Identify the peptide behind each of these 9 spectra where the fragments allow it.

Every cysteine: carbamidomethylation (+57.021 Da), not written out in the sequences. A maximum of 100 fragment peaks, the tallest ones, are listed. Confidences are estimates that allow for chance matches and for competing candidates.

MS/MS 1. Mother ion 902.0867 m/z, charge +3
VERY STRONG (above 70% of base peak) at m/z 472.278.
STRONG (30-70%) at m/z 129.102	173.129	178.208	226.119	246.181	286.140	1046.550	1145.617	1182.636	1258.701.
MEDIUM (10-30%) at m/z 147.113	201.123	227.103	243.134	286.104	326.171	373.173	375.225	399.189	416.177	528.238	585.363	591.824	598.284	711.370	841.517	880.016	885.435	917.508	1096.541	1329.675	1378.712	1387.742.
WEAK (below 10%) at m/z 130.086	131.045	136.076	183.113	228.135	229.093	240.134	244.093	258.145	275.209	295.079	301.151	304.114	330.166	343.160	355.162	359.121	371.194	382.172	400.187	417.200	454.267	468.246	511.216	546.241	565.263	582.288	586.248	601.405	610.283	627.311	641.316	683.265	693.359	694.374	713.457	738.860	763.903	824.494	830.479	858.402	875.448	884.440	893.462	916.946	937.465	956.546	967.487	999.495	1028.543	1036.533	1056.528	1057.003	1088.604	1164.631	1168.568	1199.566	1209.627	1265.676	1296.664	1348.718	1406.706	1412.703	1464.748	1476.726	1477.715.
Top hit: (+42.01)-SLGDLNNDENLM(+15.99)M(+15.99)PEDQKLPEVK at M+1 (50%) or (+42.01)-SLGDLN(+0.98)NDENLM(+15.99)M(+15.99)PEDQKLPEVK (20%) or (+42.01)-SLGDLNN(+0.98)DENLM(+15.99)M(+15.99)PEDQKLPEVK (15%) or anything else (15%)
Assignments (top candidate): y1 at 147.11, y2 at 246.18, y3 at 375.23, y4 at 472.28, y5 at 585.36, y6 at 713.46, y7 at 841.52, y8 at 956.55, y10 at 1182.64, y10++ at 591.82, y11 at 1329.68, y12 at 1476.73, y12++ at 738.86, y15++ at 916.95, b2 at 243.13, y1-H2O at 129.10, y1-NH3 at 130.09, y4-H2O at 454.27, y7-NH3 at 824.49, y10-H2O at 1164.63, y11-CH4SO at 1265.68, y12-CH4SO at 1412.70, internal LGD at 286.14, internal PEV at 326.17, internal DLN at 343.16, internal NDE at 359.12, internal GDLN at 400.19, internal PEDQK at 598.28, internal PEDQKL at 711.37, y12 isotope at 1477.72

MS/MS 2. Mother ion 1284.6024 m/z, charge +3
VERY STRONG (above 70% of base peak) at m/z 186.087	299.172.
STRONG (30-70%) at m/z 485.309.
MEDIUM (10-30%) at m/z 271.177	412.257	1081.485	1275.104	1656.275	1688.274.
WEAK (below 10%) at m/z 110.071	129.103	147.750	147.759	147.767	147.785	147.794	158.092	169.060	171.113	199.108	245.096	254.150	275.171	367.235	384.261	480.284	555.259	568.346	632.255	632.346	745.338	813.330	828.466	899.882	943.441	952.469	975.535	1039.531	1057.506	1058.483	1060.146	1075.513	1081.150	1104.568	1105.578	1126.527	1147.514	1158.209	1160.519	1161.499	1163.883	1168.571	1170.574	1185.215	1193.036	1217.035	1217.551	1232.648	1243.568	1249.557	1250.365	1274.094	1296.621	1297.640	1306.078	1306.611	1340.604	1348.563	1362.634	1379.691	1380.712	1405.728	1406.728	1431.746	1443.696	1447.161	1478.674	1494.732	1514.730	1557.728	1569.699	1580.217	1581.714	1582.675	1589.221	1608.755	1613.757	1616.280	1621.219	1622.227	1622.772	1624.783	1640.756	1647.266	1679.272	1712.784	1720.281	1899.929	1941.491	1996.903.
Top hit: unassigned

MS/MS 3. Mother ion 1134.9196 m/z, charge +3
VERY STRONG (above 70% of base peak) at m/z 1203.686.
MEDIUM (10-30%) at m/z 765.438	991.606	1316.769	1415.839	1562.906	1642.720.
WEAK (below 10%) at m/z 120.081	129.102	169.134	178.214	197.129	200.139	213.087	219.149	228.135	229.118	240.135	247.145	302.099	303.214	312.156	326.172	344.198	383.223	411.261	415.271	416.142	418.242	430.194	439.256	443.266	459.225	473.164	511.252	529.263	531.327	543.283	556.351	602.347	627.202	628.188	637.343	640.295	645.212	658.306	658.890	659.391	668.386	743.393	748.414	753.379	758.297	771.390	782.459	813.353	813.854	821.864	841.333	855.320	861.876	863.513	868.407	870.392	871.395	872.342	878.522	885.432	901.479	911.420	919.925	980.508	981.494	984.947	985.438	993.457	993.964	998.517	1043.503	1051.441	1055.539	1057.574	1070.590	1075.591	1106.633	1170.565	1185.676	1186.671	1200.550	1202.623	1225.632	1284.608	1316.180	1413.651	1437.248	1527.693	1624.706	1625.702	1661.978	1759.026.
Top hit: N(+0.98)GEKVEINIGDNENDPVFVIPDILPHLDRK at M+2 (99%)
Assignments: y2 at 303.21, y3 at 418.24, y4 at 531.33, y5 at 668.39, y6 at 765.44, y6++ at 383.22, y7 at 878.52, y8 at 991.61, y9 at 1106.63, y10 at 1203.69, y10++ at 602.35, y11 at 1316.77, y11++ at 658.89, y12 at 1415.84, y13 at 1562.91, y14 at 1661.98, y15 at 1759.03, b3 at 302.10, b4 at 430.19, b5 at 529.26, b6 at 658.31, b7 at 771.39, b8 at 885.43, b9 at 998.52, b10 at 1055.54, b11 at 1170.57, b12 at 1284.61, b13 at 1413.65, b14 at 1527.69, b15 at 1642.72, b15++ at 821.86, b16++ at 870.39, b17++ at 919.93, b18++ at 993.46, y1-H2O at 129.10, y6-NH3 at 748.41, y10-H2O at 1185.68, y10-NH3 at 1186.67, b5-H2O at 511.25, b6-H2O at 640.30, b7-H2O at 753.38, b8-NH3 at 868.41, b9-H2O at 980.51, b9-NH3 at 981.49, b15-H2O at 1624.71, b15-NH3 at 1625.70, b15-NH3++ at 813.35, b16-NH3++ at 861.88, b17-NH3++ at 911.42, b18-NH3++ at 984.95, a7 at 743.39, internal PV-CO at 169.13, internal PV at 197.13, internal IN-CO at 200.14, internal DP at 213.09, internal VF-CO at 219.15, internal IN at 228.14, internal VE at 229.12, internal VF at 247.15, internal DPV at 312.16, internal IPD at 326.17, internal PVF at 344.20, internal GDNE at 416.14, internal IPDI at 439.26, internal PVFV at 443.27, internal DPVF at 459.23, internal DNEN at 473.16, internal PVFVI at 556.35, imm F at 120.08, y11++ isotope at 659.39, b15-NH3++ isotope at 813.85, b18-NH3++ isotope at 985.44, b18++ isotope at 993.96

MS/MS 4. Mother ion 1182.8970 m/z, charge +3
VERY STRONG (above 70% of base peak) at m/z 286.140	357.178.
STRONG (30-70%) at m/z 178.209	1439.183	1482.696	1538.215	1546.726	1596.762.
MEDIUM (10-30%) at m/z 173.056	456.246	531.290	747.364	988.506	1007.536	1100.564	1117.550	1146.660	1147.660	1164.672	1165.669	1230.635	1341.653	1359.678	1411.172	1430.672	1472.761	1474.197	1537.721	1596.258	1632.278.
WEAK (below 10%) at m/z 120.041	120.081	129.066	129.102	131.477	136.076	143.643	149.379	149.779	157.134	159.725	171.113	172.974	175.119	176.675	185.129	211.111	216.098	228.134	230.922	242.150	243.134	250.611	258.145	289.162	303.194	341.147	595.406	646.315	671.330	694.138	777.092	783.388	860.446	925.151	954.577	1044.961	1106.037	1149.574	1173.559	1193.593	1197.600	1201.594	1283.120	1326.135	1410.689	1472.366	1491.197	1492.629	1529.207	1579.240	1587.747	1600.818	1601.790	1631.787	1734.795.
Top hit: (+42.01)-E(-18.01)LAVQSGN(+0.98)GTYSDADRGSIQIEIEQLTDEINR (75%) or (+42.01)-E(-18.01)LAVQ(+0.98)SGNGTYSDADRGSIQIEIEQLTDEINR (15%) or (+42.01)-E(-18.01)LAVQSGNGTYSDADRGSIQIEIEQLTDEINR at M+1 (10%)
Assignments (top candidate): y1 at 175.12, y2 at 289.16, y4 at 531.29, y5 at 646.32, y6 at 747.36, y7 at 860.45, y8 at 988.51, y9 at 1117.55, y10 at 1230.64, y11 at 1359.68, y12 at 1472.76, y13 at 1600.82, y17++ at 1007.54, y19++ at 1100.56, y21++ at 1201.59, y22++ at 1283.12, y11-H2O at 1341.65, y11-H2O++ at 671.33, y20-NH3++ at 1149.57, y25-NH3++ at 1411.17, y26-H2O++ at 1439.18, y27-H2O++ at 1482.70, y28-H2O++ at 1546.73, y29-H2O++ at 1596.26, y29-NH3++ at 1596.76, y30-H2O++ at 1631.79, y30-NH3++ at 1632.28, internal LA-CO at 157.13, internal AV at 171.11, internal GN(+0.98) at 173.06, internal LA at 185.13, internal QS at 216.10, internal VQ at 228.13, internal IQ at 242.15, internal IE at 243.13, internal GSI at 258.15, internal EIN at 357.18, imm Y at 136.08

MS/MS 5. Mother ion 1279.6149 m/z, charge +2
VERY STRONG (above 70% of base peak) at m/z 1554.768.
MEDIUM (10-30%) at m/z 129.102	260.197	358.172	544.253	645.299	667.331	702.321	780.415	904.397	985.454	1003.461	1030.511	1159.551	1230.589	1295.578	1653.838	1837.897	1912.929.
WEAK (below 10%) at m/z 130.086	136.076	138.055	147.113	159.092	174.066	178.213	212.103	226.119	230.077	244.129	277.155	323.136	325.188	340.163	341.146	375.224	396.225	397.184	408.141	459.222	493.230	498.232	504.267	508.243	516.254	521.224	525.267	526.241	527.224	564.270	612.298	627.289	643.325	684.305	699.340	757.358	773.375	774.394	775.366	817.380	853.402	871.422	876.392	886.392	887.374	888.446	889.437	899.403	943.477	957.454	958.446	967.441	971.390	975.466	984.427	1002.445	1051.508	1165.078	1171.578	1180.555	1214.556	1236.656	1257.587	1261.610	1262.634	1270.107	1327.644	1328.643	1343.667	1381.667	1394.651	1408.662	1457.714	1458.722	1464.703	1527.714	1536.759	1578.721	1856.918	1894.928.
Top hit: NDKWTGW(+15.99)VPNIAESYLYEDIK at M+1 (99%)
Assignments: y1 at 147.11, y2 at 260.20, y3 at 375.22, y4 at 504.27, y5 at 667.33, y6 at 780.42, y7 at 943.48, y8 at 1030.51, y9 at 1159.55, y10 at 1230.59, y11 at 1343.67, y12 at 1457.71, y13 at 1554.77, y14 at 1653.84, y16 at 1912.93, b2 at 230.08, b3 at 358.17, b4 at 544.25, b5 at 645.30, b6 at 702.32, b7 at 904.40, b8 at 1003.46, b10 at 1214.56, b11 at 1327.64, b13 at 1527.71, y1-H2O at 129.10, y1-NH3 at 130.09, y13-H2O at 1536.76, y15-H2O at 1837.90, y16-H2O at 1894.93, b3-H2O at 340.16, b3-NH3 at 341.15, b4-H2O at 526.24, b4-NH3 at 527.22, b5-H2O at 627.29, b6-H2O at 684.31, b7-H2O at 886.39, b7-NH3 at 887.37, b8-H2O at 985.45, b12-NH3 at 1381.67, a4 at 516.25, a7 at 876.39, a8 at 975.47, precursor-H2O++ at 1270.11, internal PN at 212.10, internal DK at 244.13, internal YL at 277.16, internal PNI at 325.19, internal PNIA at 396.23, internal YED at 408.14, internal ESYL at 493.23, internal LYED at 521.22, internal PNIAE at 525.27, internal PNIAES at 612.30, imm Y at 136.08, imm W at 159.09, b11 isotope at 1328.64, y12 isotope at 1458.72

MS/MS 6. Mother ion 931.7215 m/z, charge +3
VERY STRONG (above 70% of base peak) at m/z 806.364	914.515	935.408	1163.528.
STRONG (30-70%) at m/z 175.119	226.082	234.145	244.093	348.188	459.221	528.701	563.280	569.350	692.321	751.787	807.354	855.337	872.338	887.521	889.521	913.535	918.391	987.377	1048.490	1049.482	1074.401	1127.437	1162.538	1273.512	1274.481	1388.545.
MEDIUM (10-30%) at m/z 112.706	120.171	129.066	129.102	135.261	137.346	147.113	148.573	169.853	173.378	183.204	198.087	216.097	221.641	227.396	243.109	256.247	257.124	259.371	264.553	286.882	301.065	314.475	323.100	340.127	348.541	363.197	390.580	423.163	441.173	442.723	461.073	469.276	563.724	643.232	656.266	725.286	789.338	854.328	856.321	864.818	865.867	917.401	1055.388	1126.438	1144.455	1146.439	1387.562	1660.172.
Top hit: no confident match

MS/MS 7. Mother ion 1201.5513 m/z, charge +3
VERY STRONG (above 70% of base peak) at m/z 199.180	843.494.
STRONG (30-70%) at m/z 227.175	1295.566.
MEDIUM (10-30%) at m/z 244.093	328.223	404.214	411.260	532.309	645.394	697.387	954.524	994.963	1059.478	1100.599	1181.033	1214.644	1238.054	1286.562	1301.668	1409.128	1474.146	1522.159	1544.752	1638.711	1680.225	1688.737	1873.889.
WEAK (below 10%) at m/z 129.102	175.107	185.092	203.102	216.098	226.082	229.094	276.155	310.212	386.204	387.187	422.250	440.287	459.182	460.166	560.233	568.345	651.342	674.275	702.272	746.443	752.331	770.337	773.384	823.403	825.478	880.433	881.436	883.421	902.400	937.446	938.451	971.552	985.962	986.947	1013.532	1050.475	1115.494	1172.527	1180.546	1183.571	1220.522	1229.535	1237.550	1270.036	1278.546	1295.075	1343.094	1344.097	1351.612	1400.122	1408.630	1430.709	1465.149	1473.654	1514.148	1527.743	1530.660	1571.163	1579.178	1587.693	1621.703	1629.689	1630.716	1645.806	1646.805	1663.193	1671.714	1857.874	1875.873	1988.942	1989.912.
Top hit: IITTNNENIDNNEEN(+0.98)NNTNESNEQPTLKQEK (85%) or IITTNNENIDNNEENN(+0.98)NTNESNEQPTLKQEK (5%)
These differ only in where the modification sits.
Assignments (top candidate): y2 at 276.16, y3 at 404.21, y4 at 532.31, y5 at 645.39, y6 at 746.44, y7 at 843.49, y7++ at 422.25, y8 at 971.55, y9 at 1100.60, y10 at 1214.64, y11 at 1301.67, y11++ at 651.34, y12 at 1430.71, y13 at 1544.75, y14 at 1645.81, y14++ at 823.40, y15++ at 880.43, y16 at 1873.89, y16++ at 937.45, y17 at 1988.94, y17++ at 994.96, y18++ at 1059.48, y20++ at 1181.03, y21++ at 1238.05, y22++ at 1295.57, y24++ at 1409.13, y25++ at 1473.65, y26++ at 1530.66, y27++ at 1587.69, y29++ at 1688.74, b2 at 227.18, b3 at 328.22, b9 at 1013.53, y1-H2O at 129.10, y3-H2O at 386.20, y3-NH3 at 387.19, y7-H2O at 825.48, y8-NH3 at 954.52, y13-NH3 at 1527.74, y17-H2O++ at 985.96, y18-H2O++ at 1050.48, y19-NH3++ at 1115.49, y20-NH3++ at 1172.53, y21-NH3++ at 1229.54, y22-H2O++ at 1286.56, y23-H2O++ at 1343.09, y24-H2O++ at 1400.12, y25-NH3++ at 1465.15, y26-NH3++ at 1522.16, y27-NH3++ at 1579.18, y28-NH3++ at 1629.69, y29-NH3++ at 1680.23, b3-H2O at 310.21, b4-H2O at 411.26, b8-NH3 at 883.42, a2 at 199.18, internal TT-CO at 175.11, internal TT-H2O at 185.09, internal TT at 203.10, internal TN at 216.10, internal NE-H2O at 226.08, internal NN at 229.09, internal NE at 244.09, internal PTLK at 440.29, internal TNNE at 459.18, internal ESNE at 460.17, internal PTLKQ at 568.35, internal PTLKQE at 697.39, y25++ isotope at 1474.15, y14 isotope at 1646.81

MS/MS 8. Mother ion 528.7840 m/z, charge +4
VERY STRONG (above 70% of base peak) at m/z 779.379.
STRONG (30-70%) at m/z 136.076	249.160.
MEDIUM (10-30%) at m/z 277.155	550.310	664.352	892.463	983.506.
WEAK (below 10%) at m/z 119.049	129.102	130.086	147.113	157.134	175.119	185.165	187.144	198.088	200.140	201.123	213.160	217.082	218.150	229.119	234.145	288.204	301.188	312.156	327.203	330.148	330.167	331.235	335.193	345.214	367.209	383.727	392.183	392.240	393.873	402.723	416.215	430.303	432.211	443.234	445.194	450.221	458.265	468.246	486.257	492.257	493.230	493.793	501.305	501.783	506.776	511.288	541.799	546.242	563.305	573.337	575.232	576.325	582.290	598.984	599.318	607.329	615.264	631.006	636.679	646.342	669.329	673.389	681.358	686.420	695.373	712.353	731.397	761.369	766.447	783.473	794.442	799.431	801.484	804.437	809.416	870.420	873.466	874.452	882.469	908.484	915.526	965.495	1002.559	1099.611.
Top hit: unassigned

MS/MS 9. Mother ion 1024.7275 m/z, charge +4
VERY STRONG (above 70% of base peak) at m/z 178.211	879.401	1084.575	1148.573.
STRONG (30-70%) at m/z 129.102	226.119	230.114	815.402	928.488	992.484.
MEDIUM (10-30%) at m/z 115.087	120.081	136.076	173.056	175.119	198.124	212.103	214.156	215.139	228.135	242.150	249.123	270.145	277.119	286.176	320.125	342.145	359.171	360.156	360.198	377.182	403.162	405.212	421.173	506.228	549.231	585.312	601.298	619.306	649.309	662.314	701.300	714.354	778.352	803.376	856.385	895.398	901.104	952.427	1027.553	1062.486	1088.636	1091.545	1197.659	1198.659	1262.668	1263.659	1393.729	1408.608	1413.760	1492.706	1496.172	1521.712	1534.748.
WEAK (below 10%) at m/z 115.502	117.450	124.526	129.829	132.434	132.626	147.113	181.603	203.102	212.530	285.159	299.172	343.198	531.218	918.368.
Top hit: unknown

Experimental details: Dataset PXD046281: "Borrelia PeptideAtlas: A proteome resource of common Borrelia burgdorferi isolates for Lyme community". The sample under study is from Borreliella burgdorferi.